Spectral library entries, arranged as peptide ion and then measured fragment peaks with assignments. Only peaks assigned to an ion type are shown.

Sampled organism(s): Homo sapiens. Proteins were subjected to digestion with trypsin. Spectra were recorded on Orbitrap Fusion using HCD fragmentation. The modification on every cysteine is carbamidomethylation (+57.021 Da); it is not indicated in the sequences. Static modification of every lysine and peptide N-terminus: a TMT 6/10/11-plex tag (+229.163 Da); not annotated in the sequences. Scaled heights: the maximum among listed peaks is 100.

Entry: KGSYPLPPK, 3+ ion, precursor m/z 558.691
Mz 230.170 Int 17 [tag ion]
Mz 285.694 Int 46 [y3^2]
Mz 366.245 Int 16 [b3^2]
Mz 376.276 Int 43 [y1]
Mz 447.776 Int 55 [b4^2]
Mz 473.329 Int 46 [y2]
Mz 496.303 Int 24 [b5^2]
Mz 552.845 Int 64 [b6^2]
Mz 570.381 Int 100 [y3]
Mz 683.465 Int 6 [y4]
Mz 731.482 Int 5 [b3]
Mz 780.520 Int 11 [y5]
Mz 866.551 Int 10 [a4]
Mz 894.546 Int 21 [b4]
Mz 1076.684 Int 9 [a6]
Mz 1104.683 Int 22 [b6]
Assignment confidence: secure

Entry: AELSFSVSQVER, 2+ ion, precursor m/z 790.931
Mz 175.119 Int 81 [y1]
Mz 230.170 Int 100 [tag ion]
Mz 273.212 Int 20 [a1]
Mz 301.207 Int 39 [b1]
Mz 402.254 Int 18 [a2]
Mz 430.249 Int 76 [b2]
Mz 543.334 Int 39 [b3]
Mz 630.367 Int 29 [b4]
Mz 777.437 Int 30 [b5]
Mz 781.923 Int 50 [prec-H2O^2]
Mz 804.418 Int 27 [y7]
Mz 846.454 Int 23 [b6-H2O]
Mz 864.468 Int 47 [b6]
Mz 945.524 Int 15 [b7-H2O]
Mz 951.490 Int 24 [y8]
Mz 963.537 Int 30 [b7]
Mz 1038.523 Int 50 [y9]
Mz 1050.569 Int 29 [b8]
Mz 1151.606 Int 66 [y10]
Mz 1178.627 Int 28 [b9]
Mz 1277.692 Int 15 [b10]
Mz 1280.647 Int 54 [y11]
Mz 1406.729 Int 33 [b11]
Assignment confidence: secure

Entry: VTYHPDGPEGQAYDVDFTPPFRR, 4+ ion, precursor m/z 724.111
Mz 110.071 Int 50 [immonium H]
Mz 175.119 Int 19 [y1]
Mz 230.170 Int 20 [tag ion]
Mz 336.700 Int 20 [y5^2]
Mz 365.707 Int 16 [b4^2]
Mz 430.286 Int 20 [b2]
Mz 460.758 Int 27 [y7^2]
Mz 471.748 Int 22 [b6^2]
Mz 567.806 Int 27 [y9^2]
Mz 593.349 Int 88 [b3]
Mz 655.366 Int 19 [y5-NH3]
Mz 672.395 Int 22 [y5]
Mz 702.415 Int 42 [a4]
Mz 722.010 Int 19 [y19^3]
Mz 722.341 Int 31 [y19^3 iso1]
Mz 730.409 Int 100 [b4]
Mz 741.364 Int 15 [b12^2]
Mz 742.372 Int 22 [y12^2]
Mz 834.910 Int 36 [y14^2]
Mz 880.411 Int 23 [b14^2]
Mz 920.513 Int 15 [y7]
Mz 947.955 Int 27 [y16^2]
Mz 976.469 Int 78 [y17^2]
Mz 1033.983 Int 25 [y18^2]
Mz 1082.508 Int 23 [y19^2]
Assignment confidence: secure

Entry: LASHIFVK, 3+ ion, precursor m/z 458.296
Mz 110.071 Int 47 [immonium H]
Mz 120.081 Int 8 [immonium F]
Mz 230.170 Int 15 [tag ion]
Mz 233.165 Int 5 [internal-IF-CO]
Mz 261.160 Int 3 [internal-IF]
Mz 310.689 Int 11 [b4-H2O^2]
Mz 315.259 Int 3 [a1]
Mz 319.695 Int 45 [b4^2]
Mz 343.254 Int 7 [b1]
Mz 376.237 Int 7 [b5^2]
Mz 376.276 Int 50 [y1]
Mz 414.291 Int 15 [b2]
Mz 449.771 Int 3 [b6^2]
Mz 473.329 Int 5 [a3]
Mz 475.344 Int 51 [y2]
Mz 483.313 Int 13 [b3-H2O]
Mz 501.323 Int 73 [b3]
Mz 610.388 Int 19 [a4]
Mz 620.373 Int 9 [b4-H2O]
Mz 622.413 Int 100 [y3]
Mz 638.383 Int 55 [b4]
Mz 735.498 Int 14 [y4]
Mz 751.469 Int 2 [b5]
Assignment confidence: secure